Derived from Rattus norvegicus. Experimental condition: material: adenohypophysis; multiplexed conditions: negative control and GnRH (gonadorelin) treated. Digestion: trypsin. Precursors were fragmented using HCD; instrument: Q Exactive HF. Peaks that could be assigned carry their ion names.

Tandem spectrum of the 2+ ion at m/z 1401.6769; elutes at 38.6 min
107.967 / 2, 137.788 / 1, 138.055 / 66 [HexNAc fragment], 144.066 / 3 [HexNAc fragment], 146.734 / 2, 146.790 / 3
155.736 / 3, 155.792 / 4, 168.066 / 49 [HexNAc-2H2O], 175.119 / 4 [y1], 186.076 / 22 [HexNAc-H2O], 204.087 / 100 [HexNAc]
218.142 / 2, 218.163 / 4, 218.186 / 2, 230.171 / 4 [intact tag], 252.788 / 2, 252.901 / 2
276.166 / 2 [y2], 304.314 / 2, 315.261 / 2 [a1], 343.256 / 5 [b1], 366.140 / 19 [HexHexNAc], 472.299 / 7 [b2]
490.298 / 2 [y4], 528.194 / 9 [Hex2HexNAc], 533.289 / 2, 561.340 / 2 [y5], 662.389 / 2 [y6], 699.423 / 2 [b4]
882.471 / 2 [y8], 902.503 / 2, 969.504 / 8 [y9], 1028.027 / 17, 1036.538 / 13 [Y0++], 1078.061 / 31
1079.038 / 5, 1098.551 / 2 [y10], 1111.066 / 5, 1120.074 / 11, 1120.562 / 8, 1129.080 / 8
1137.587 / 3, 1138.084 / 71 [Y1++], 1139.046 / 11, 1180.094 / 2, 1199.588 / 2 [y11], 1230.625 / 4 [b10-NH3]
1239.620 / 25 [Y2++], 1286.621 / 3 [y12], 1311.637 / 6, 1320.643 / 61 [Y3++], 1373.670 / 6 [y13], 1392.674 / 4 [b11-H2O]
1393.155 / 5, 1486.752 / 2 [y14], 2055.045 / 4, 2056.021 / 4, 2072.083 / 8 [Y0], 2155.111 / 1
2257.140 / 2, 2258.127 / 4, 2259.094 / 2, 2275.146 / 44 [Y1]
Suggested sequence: [+229.1629]-LEN[+730.2644]LSSTESGYTATLTR
ID confidence: strong
PTMs: a TMT 6/10/11-plex tag on the N-terminus and an N-glycan of composition HexNAc2Hex2 on N3; Formula: C113[13C]4H193N24[15N]O53; Error: +4.0 ppm; Cleavages seen: 14 of 16; Protein: Lysosomal alpha-glucosidase (Gaa, Q6P7A9); Protein positions: 138-154; Protein's organism: Rattus norvegicus; Neutral mass: 2801.339 Da